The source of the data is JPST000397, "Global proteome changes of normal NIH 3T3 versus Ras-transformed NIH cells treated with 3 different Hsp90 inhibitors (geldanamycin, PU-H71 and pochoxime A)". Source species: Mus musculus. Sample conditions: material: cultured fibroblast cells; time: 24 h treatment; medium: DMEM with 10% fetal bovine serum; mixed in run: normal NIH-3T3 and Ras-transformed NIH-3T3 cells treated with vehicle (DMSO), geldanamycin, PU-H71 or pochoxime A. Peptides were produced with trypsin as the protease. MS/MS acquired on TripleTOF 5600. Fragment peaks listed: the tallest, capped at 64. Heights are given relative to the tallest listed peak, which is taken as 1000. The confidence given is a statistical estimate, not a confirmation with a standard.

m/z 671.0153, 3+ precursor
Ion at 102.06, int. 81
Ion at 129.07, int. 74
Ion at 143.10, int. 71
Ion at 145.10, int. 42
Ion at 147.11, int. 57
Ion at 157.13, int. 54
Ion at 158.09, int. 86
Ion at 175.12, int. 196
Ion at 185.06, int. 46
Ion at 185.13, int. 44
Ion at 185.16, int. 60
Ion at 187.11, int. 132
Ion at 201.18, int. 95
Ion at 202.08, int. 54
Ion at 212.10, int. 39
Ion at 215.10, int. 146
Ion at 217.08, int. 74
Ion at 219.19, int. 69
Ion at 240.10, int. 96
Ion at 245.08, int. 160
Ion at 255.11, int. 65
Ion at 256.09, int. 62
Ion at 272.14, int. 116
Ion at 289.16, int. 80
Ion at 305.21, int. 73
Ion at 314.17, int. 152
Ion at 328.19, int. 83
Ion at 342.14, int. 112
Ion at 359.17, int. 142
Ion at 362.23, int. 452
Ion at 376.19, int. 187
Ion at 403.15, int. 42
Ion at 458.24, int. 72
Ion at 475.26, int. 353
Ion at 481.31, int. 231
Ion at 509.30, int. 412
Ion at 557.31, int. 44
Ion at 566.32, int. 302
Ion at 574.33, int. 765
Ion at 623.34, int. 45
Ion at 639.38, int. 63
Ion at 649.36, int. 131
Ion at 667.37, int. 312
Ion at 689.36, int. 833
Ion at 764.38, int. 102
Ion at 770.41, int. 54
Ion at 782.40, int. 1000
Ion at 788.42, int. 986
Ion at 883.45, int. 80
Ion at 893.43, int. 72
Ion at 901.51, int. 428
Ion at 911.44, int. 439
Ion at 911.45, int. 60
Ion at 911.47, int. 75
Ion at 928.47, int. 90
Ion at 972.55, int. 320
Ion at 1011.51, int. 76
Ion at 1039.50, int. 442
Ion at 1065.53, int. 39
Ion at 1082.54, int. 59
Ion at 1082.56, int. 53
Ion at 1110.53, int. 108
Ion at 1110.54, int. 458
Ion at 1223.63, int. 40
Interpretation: [+304.2054]-GFGTDEQAIVDVVSNR
Reliability: 0.99
PTMs: an iTRAQ 8-plex tag on the N-terminus
Elemental formula: C79[13C]7H139N24[15N]O30
Calculated monoisotopic mass: 2010.0325 Da
Share of listed intensity explained: 88%
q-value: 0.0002
Neutral mass: 2010.024 Da
Order not shown by the fragments: none
Annotated peaks: 175.12 = y1+, 289.16 = y2+, 376.19 = y3+, 475.26 = y4+, 574.33 = y5+, 689.36 = y6+, 788.42 = y7+, 901.51 = y8+, 972.55 = y9+, 362.23 = b1+, 509.30 = b2+, 566.32 = b3+, 667.37 = b4+, 782.40 = b5+, 911.44 = b6+, 1039.50 = b7+, 1110.54 = b8+, 1223.63 = b9+, 158.09 = y1-NH3+, 272.14 = y2-NH3+, 359.17 = y3-NH3+, 458.24 = y4-NH3+, 557.31 = y5-NH3+, 770.41 = y7-H2O+, 649.36 = b4-H2O+, 764.38 = b5-H2O+, 893.43 = b6-H2O+, 481.31 = a2+, 639.38 = a4+, 883.45 = a6+, 1011.51 = a7+, 1082.54 = a8+, 157.13 = int AI-CO, 185.13 = int AI, 187.11 = int VS, 202.08 = int SN, 215.10 = int VD, 217.08 = int TD, 245.08 = int DE, 314.17 = int VDV, 328.19 = int IVD, 102.06 = imm(E), 305.21 = tag ion